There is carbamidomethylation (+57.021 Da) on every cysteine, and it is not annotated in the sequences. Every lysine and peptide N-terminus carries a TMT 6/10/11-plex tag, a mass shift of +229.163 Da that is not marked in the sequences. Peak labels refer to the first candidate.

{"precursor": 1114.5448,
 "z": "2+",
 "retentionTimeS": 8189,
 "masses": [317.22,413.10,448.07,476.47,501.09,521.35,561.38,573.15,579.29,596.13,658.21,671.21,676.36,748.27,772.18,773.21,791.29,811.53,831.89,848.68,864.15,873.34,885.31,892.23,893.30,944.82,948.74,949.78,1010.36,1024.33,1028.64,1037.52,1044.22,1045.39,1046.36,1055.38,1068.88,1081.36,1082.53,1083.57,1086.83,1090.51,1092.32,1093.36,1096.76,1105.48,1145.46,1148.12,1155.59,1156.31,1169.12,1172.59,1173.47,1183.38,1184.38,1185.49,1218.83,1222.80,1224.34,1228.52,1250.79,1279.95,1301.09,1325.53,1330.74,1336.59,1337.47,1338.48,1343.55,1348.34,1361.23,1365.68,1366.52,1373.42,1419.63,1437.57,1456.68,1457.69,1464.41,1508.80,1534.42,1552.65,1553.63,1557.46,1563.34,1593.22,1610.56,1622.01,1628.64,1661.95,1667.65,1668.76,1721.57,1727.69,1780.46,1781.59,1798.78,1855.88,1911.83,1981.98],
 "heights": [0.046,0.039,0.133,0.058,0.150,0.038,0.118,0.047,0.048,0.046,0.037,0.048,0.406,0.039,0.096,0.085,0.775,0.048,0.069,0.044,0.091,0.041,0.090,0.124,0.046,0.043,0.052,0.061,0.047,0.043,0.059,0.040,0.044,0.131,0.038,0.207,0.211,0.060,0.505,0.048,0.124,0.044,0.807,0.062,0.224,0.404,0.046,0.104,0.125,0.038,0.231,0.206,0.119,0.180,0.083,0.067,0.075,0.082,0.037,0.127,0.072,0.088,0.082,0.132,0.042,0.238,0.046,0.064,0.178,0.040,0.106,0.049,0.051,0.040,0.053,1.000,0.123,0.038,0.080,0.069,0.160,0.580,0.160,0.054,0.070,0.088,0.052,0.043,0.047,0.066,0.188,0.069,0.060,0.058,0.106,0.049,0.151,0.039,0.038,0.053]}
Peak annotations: 501.09 -> y(5); 671.21 -> y(7) +AV; 772.18 -> y(8) +T; 885.31 -> y(9) +L; 1045.39 -> y(10) +C; 1173.47 -> y(11) +Q; 1336.59 -> y(12) +Y; 1437.57 -> y(13) +T; 1552.65 -> y(14) +D; 1667.65 -> y(15) +D; 1911.83 -> y(17) +MI; 317.22 -> b(1) +S; 448.07 -> b(2) +M; 561.38 -> b(3) +I; 676.36 -> b(4) +D; 791.29 -> b(5) +D; 892.23 -> b(6) +T; 1055.38 -> b(7) +Y; 1183.38 -> b(8) +Q; 1343.55 -> b(9) +C; 1456.68 -> b(10) +L; 1557.46 -> b(11) +T; 1628.64 -> b(12) +A; 1727.69 -> b(13) +V; 1798.78 -> b(14) +A; 1855.88 -> b(15) +G; 413.10 -> y(4)-NH3; 1419.63 -> y(13)-H2O; 658.21 -> b(4)-H2O; 1037.52 -> b(7)-H2O; 1325.53 -> b(9)-H2O; 1610.56 -> b(12)-H2O; 1155.59 -> a(8) or y(11)-H2O; 1105.48 -> parent-H2O 2+; 893.30 -> b(6) iso1; 1046.36 -> y(10) iso1; 1184.38 -> b(8) iso1; 1337.47 -> y(12) iso1; 1457.69 -> b(10) iso1; 1553.63 -> y(14) iso1; 1668.76 -> y(15) iso1
Suggested sequence: SMIDDTYQCLTAVAGTPR, 0.99
Modifications: only the fixed ones
Mass error: -2.9 ppm
Matched intensity: 54%
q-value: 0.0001

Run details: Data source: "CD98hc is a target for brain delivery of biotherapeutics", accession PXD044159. The sample is from Homo sapiens. Enzyme: trypsin. MS2 spectra: CID, acquired on Orbitrap Fusion. The fragment scans are low resolution (about ±0.5 m/z).